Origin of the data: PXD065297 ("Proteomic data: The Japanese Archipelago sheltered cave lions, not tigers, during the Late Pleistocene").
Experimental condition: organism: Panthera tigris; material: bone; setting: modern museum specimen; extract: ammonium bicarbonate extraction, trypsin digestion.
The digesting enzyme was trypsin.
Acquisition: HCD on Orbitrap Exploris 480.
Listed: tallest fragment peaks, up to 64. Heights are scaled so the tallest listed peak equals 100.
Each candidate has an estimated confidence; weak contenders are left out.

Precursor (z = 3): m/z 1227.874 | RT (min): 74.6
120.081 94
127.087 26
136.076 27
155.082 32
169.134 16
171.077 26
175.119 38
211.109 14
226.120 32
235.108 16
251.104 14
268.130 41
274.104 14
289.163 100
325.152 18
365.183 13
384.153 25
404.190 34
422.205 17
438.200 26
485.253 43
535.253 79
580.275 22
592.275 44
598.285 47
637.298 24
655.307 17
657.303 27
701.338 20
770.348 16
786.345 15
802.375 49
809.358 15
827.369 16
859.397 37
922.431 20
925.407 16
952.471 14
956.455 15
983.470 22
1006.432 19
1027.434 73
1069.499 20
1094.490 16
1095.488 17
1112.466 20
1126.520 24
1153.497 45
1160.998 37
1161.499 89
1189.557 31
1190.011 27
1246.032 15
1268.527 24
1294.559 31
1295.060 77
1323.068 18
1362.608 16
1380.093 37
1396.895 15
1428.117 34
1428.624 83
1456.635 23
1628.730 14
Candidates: {"GSQGSQGPAGPP(ox)GPP(ox)GPP(ox)GPP(ox)GPSGGGYDFGYEGDFYR": 0.35}
Peaks accounted for: immonium F = 120.08; immonium Y = 136.08; y1 = 175.12; int GPA = 226.12; int GPP(ox) = 268.13; int GPP(ox)G = 325.15; int PP(ox)GP = 365.18; int P(ox)GPP(ox)G = 438.20; y3 = 485.25; int PP(ox)GPP(ox)G = 535.25; y5 = 657.30; b9 = 770.35; y6 = 786.35; b10-H2O = 809.36; b10 = 827.37; y8 = 1006.43; y19(2+) = 1027.43; b13 = 1094.49; b13+i = 1095.49; y21(2+) = 1112.47; y9 = 1153.50; y22(2+) = 1161.00; y22(2+)+i = 1161.50; y24(2+) = 1246.03; y10 = 1268.53; y25(2+) = 1294.56; y25(2+)+i = 1295.06; y26(2+) = 1323.07; y28(2+) = 1428.12; y28(2+)+i = 1428.62; y29(2+) = 1456.64; b19 = 1628.73